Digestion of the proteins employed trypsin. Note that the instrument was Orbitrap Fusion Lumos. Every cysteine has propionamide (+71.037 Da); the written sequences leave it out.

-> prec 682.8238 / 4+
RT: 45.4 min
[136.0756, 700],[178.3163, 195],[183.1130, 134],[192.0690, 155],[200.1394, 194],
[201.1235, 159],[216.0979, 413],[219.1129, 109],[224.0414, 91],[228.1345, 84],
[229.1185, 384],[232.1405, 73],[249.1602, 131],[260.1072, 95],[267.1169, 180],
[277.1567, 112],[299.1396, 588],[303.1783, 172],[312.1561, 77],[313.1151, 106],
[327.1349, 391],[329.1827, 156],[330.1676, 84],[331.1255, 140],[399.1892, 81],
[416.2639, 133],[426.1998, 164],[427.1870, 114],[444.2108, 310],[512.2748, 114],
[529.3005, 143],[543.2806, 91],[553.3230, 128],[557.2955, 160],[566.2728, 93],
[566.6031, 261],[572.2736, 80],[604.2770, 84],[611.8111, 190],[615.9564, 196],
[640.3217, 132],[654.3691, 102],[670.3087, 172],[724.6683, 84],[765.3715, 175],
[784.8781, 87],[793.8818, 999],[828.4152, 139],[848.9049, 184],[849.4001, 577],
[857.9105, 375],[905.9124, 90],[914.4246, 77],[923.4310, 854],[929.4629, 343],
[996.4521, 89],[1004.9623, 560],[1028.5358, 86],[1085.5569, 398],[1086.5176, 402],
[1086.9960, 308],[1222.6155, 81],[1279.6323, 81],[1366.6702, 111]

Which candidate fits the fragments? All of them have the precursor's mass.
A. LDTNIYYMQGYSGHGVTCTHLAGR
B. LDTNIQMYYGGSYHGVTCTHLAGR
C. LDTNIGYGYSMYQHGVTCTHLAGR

Which one? A, LDTNIYYMQGYSGHGVTCTHLAGR.

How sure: 0.99
Fragment ions:
232.1405  y2
303.1783  y3
416.2639  y4
553.3230  y5
654.3691  y6
828.4152  y7
929.4629  y8
1028.5358  y9
1085.5569  y10
543.2806  y10++
1222.6155  y11
611.8111  y11++
1279.6323  y12
640.3217  y12++
1366.6702  y13
765.3715  y14++
793.8818  y15++
857.9105  y16++
572.2736  y16+++
923.4310  y17++
615.9564  y17+++
1004.9623  y18++
670.3087  y18+++
724.6683  y19+++
229.1185  b2
330.1676  b3
444.2108  b4
557.2955  b5
784.8781  y15-H2O++
848.9049  y16-H2O++
849.4001  y16-NH3++
914.4246  y17-H2O++
312.1561  b3-H2O
426.1998  b4-H2O
427.1870  b4-NH3
996.4521  b8-H2O
201.1235  a2
529.3005  a5
200.1394  int(NI-CO)
216.0979  int(TN)
228.1345  int(NI)
249.1602  int(IY-CO)
260.1072  int(MQ)
277.1567  int(IY)
299.1396  int(YY-CO)
313.1151  int(DTN-H2O)
327.1349  int(YY)
329.1827  int(TNI)
331.1255  int(DTN)
136.0756  imm. Y